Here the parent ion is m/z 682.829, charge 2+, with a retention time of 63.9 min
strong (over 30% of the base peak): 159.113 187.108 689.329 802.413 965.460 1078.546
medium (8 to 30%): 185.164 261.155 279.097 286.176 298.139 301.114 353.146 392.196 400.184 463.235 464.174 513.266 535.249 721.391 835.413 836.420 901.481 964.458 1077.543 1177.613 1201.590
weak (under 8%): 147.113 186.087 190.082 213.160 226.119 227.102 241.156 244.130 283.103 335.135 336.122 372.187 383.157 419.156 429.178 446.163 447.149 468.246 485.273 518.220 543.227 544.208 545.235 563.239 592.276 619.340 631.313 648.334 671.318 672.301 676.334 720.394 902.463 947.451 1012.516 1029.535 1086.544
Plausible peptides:
1) YN(+0.98)GQVLPEAMNK (prob. 0.99)
Modifications: deamidation on N2 | Monoisotopic mass: 1363.6442 Da | Share of listed intensity explained: 53% | Protein match: Vitellogenin (RvY_01073-1, A0A1D1UL42) | Residues: 1652-1663 | Species: Ramazzottius varieornatus | Neutral mass: 1363.643 Da | Order not shown by the fragments: none
Labelled peaks: 689.329 [y6], 802.413 [y7], 301.114 [int N(+0.98)GQ], 901.481 [y8], 261.155 [y2], 463.235 [y4], 185.164 [int VL-CO], 1201.590 [y11], 298.139 [int PEA], 535.249 [a5], 400.184 [int N(+0.98)GQV], 464.174 [b4], 392.196 [y3], 279.097 [b2], 672.301 [y6-NH3], 446.163 [b4-H2O], 213.160 [int VL], 447.149 [b4-NH3], 147.113 [y1], 563.239 [b5], 676.334 [b6], 648.334 [a6], 543.227 [int PEAMN], 429.178 [int PEAM], 186.087 [int GQ], 336.122 [b3], 244.130 [y2-NH3], 1029.535 [y9], 592.276 [y5], 227.102 [int PE], 1012.516 [y9-NH3], 545.235 [b5-H2O], 671.318 [y6-H2O]

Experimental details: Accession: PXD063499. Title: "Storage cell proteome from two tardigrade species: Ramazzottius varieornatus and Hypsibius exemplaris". The study covers Ramazzottius varieornatus and Hypsibius exemplaris. Recorded for this sample: material: storage cells; treatment: starved 48 h. Digestion: trypsin. Spectra were acquired by HCD fragmentation; the instrument was Orbitrap Exploris 480.